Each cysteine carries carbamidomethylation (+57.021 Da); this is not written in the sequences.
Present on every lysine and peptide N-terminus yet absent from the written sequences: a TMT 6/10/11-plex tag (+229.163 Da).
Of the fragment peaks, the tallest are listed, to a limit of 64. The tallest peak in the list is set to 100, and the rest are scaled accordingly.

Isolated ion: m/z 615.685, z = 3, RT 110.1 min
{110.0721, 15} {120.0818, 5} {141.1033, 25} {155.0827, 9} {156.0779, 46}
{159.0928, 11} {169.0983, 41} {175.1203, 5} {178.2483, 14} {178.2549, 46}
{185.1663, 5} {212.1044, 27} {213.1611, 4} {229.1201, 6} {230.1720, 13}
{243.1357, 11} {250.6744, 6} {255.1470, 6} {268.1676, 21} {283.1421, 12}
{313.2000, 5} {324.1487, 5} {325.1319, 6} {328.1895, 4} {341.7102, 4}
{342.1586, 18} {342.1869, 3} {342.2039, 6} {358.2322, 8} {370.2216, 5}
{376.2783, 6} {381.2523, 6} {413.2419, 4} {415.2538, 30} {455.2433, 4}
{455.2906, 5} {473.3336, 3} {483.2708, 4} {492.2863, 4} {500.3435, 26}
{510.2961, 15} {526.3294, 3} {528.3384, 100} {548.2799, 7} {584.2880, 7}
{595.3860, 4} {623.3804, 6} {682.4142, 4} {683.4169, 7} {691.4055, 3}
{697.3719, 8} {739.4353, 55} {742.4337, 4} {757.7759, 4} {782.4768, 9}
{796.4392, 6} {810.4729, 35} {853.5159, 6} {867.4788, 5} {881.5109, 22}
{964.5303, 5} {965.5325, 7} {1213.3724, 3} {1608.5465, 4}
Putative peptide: QGLPGGAAPAVIELWH (0.99)
Mods: only the fixed ones
Calculated monoisotopic mass: 1844.0148 Da
Bonds covered: 14 of 15
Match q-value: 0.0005
Protein's organism: Desulfitobacterium hafniense
Labelled peaks:
156.0779: y1
342.1586: y2
455.2433: y3
584.2880: y4
697.3719: y5
796.4392: y6
867.4788: y7
964.5303: y8
358.2322: b1
415.2538: b2
528.3384: b3
682.4142: b5
739.4353: b6
810.4729: b7
881.5109: b8
324.1487: y2-H2O
500.3435: a3
782.4768: a7
853.5159: a8
141.1033: internal AP-CO
155.0827: internal PG
169.0983: internal AP
185.1663: internal VI-CO
212.1044: internal PGG
213.1611: internal VI
243.1357: internal IE
268.1676: internal GLP
283.1421: internal PGGA
342.2039: internal VIE
381.2523: internal PAVI
413.2419: internal AVIE
455.2906: internal VIEL
510.2961: internal PAVIE
623.3804: internal PAVIEL
110.0721: imm. H
159.0928: imm. W
230.1720: whole tag
965.5325: y8 isotope

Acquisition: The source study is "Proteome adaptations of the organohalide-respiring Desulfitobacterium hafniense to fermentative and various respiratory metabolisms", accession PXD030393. The biological source of the sample is Desulfitobacterium hafniense DCB-2. Sample details: strain: DCB-2; material: cells; extract: OFF-Gel peptide fraction; fraction: 06. Proteins were digested with trypsin. Fragment spectra were generated by HCD and measured on Orbitrap Fusion Lumos.